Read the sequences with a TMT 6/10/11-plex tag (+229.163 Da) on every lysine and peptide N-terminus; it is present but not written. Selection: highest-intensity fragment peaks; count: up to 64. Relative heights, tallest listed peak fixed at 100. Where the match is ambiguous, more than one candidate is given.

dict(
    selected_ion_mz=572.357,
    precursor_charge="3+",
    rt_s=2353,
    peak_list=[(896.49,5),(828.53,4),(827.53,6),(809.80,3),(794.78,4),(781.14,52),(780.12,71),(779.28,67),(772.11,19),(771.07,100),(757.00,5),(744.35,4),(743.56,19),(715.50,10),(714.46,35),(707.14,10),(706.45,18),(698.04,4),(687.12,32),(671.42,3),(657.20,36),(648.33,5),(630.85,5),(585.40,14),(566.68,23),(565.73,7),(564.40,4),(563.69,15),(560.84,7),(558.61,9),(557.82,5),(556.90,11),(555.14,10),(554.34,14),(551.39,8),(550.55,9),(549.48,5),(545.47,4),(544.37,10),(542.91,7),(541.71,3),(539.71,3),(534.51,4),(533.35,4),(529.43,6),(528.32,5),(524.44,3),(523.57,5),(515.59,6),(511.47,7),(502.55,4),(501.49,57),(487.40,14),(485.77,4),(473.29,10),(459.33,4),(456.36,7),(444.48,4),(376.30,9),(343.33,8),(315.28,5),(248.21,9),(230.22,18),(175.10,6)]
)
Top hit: ILEELQKVER, 99%
Chemical formula: C71[13C]8H137N17[15N]2O22; Calculated monoisotopic mass: 1714.0395 Da; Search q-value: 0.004; Precursor neutral mass: 1714.049 Da; Residues whose order the peaks leave open: Q6-K7
Labelled peaks: 175.10 -> y1+, 315.28 -> a1+, 343.33 -> b1+, 456.36 -> b2+, 501.49 -> y6++, 556.90 -> y7-H2O++, 566.68 -> prec-H2O+++, 585.40 -> b3+, 657.20 -> b7++, 687.12 -> y9++, 706.45 -> b8++, 714.46 -> b4+, 715.50 -> b4+ iso1, 743.56 -> y4-NH3+, 771.07 -> b9++, 827.53 -> b5+, 828.53 -> b5+ iso1

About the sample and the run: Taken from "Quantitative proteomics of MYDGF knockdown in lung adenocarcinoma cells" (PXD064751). Source species: Homo sapiens. enzyme=trypsin. The fragmentation method was CID, and the measurements were made on Orbitrap Fusion Lumos. Low-resolution MS/MS; allow 0.5 m/z on fragment masses.